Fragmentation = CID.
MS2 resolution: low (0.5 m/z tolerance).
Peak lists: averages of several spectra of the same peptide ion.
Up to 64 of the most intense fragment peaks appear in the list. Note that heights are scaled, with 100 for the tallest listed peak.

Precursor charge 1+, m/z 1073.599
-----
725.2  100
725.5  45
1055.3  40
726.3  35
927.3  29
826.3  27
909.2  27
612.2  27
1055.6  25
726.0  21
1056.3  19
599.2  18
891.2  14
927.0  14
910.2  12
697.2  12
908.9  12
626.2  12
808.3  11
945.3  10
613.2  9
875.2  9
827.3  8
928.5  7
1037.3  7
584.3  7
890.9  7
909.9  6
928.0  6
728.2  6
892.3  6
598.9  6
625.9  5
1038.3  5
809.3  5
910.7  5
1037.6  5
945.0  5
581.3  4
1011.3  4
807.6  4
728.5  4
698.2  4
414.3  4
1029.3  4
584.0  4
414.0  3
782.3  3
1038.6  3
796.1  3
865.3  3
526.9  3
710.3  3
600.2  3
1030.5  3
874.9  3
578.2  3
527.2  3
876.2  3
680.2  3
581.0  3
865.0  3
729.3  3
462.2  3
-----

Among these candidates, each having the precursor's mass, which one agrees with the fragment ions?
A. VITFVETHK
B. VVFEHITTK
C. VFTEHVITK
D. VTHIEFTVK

Best fit: B
Compare the matched b and y ions: 2 for A, 8 for B, 4 for C and 1 for D.

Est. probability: 99%
Fragment matches: 599.2 = y5, 875.2 = y7, 612.2 = b5, 725.2 = b6, 826.3 = b7, 927.3 = b8, 808.3 = b7-H2O, 697.2 = a6, 1055.3 = precursor-H2O, 600.2 = y5 13C, 613.2 = b5 13C, 809.3 = b7-H2O 13C, 827.3 = b7 13C, 876.2 = y7 13C